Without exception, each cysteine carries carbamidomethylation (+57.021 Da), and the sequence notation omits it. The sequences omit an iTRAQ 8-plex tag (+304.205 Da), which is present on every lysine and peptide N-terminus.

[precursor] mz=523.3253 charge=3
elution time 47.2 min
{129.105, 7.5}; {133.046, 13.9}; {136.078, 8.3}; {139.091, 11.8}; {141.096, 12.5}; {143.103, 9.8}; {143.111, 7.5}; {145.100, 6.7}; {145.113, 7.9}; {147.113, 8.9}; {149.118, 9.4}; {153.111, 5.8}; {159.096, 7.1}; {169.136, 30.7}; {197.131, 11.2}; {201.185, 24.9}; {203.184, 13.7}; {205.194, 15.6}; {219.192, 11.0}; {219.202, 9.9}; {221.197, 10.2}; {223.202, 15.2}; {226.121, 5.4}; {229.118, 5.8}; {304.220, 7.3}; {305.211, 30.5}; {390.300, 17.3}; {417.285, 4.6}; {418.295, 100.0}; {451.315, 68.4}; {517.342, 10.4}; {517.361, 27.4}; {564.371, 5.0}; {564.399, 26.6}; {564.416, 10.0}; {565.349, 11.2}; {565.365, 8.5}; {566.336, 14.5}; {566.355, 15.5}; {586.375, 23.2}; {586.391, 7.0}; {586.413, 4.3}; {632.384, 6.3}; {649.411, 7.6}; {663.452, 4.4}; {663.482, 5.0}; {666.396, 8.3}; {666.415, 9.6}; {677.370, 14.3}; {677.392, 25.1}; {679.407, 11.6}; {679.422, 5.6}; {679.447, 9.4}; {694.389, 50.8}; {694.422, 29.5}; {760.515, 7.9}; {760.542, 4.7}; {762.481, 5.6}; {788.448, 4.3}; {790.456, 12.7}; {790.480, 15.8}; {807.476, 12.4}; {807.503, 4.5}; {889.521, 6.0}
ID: IVCLVLDK
Probability: 99%
Close rivals: n/a
Modified residues: only the fixed ones | Formula: C57[13C]14H126N16[15N]2O18S | Calculated mass: 1566.9629 Da | Bonds covered: 7 of 7 | Organism: Felis catus | Measured neutral mass: 1566.954 Da
Peak assignments: 305.211 = whole tag | 390.300 = a1 | 418.295 = b1 | 451.315 = y1 | 517.361 = b2 | 566.336 = y2 | 677.392 = b3 | 679.422 = y3 | 762.481 = a4 | 790.480 = b4

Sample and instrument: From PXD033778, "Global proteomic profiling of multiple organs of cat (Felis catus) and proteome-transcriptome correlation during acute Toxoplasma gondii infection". The specimen is from Felis catus. Conditions of this sample: time: 7 days post-infection. Digested with trypsin. Source instrument: TripleTOF 5600.